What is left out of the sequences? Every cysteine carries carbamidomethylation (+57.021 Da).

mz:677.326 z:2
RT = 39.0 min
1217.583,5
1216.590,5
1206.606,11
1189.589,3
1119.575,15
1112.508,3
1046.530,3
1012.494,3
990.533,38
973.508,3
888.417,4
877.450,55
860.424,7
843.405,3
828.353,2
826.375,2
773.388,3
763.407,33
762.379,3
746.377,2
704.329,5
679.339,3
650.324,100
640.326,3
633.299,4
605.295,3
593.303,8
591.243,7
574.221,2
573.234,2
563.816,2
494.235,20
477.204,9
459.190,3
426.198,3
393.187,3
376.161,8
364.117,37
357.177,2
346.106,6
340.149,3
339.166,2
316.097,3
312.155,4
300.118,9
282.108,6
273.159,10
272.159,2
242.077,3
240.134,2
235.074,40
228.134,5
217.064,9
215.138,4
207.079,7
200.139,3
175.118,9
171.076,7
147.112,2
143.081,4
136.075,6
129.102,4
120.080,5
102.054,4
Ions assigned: 175.118: y1, 393.187: y2, 494.235: y3, 593.303: y4, 650.324: y5, 763.407: y6, 877.450: y7, 990.533: y8, 1119.575: y9, 1206.606: y10, 235.074: b2, 364.117: b3, 477.204: b4, 591.243: b5, 704.329: b6, 860.424: b8, 376.161: y2-NH3, 633.299: y5-NH3, 746.377: y6-NH3, 973.508: y8-NH3, 1189.589: y10-NH3, 171.076: b2-CH4SO, 217.064: b2-H2O, 300.118: b3-CH4SO, 346.106: b3-H2O, 459.190: b4-H2O, 573.234: b5-H2O, 574.221: b5-NH3, 640.326: b6-CH4SO, 207.079: a2, 200.139: int(LN-CO), 228.134: int(LN), 339.166: int(ELN-H2O), 357.177: int(ELN), 102.054: immonium E
Assignment: M(+15.99)SELNIGVTW(+31.99)R
Confidence in the match: 90%
Molecular formula: C57H92N16O20S; Monoisotopic mass: 1352.6395 Da; Share of listed intensity explained: 82%; Backbone bonds with an ion: 10 of 10; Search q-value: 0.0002; Neutral mass: 1352.637 Da; Order not fixed by the main ion series: none

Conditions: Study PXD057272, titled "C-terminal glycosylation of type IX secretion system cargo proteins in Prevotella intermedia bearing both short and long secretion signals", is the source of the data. The biological source of the sample is Prevotella intermedia ATCC 25611 = DSM 20706. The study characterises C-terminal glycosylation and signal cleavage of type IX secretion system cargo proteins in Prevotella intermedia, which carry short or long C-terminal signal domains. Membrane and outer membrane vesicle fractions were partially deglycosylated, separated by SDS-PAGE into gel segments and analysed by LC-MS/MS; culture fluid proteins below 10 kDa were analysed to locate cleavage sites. Proteolysis: trypsin. Data were collected on Orbitrap Fusion Lumos.